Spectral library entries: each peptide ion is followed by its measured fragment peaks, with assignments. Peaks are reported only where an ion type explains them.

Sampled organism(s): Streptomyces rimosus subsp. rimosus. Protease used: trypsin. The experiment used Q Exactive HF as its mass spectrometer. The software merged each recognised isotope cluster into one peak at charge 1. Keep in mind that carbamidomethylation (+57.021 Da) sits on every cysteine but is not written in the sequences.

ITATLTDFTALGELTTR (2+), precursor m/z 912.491
| 175.120 | 38 | <y(1)>
| 187.144 | 13 | <a(2)>
| 197.129 | 27 | <b(2)-H2O>
| 215.140 | 26 | <b(2)>
| 268.166 | 25 | <b(3)-H2O>
| 369.215 | 29 | <b(4)-H2O>
| 387.226 | 14 | <b(4)>
| 473.273 | 18 | <y(4)-NH3>
| 490.301 | 10 | <y(4)>
| 676.364 | 35 | <y(6)>
| 789.452 | 21 | <y(7)>
| 860.486 | 26 | <y(8)>
| 961.535 | 39 | <y(9)>
| 1108.604 | 42 | <y(10)>
| 1223.631 | 46 | <y(11)>
| 1324.678 | 100 | <y(12)>
| 1437.759 | 29 | <y(13)>
| 1538.810 | 17 | <y(14)>
| 1609.848 | 10 | <y(15)>
Est. probability: 99%

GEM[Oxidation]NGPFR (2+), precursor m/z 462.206
| 70.066 | 100 | <imm P>
| 84.045 | 21 | <imm E-H2O>
| 102.056 | 17 | <imm E>
| 112.087 | 17 | <imm R-NH3>
| 120.081 | 20 | <imm F>
| 158.092 | 13 | <y(1)-NH3>
| 159.077 | 47 | <a(2)>
| 175.120 | 91 | <y(1)>
| 187.072 | 30 | <b(2)>
| 322.187 | 8 | <y(2)>
| 419.242 | 24 | <y(3)>
| 476.264 | 43 | <y(4)>
| 573.279 | 11 | <y(5)-NH3>
| 590.306 | 49 | <y(5)>
| 720.316 | 9 | <y(6)-NH3>
| 737.341 | 14 | <y(6)>
Est. probability: 99%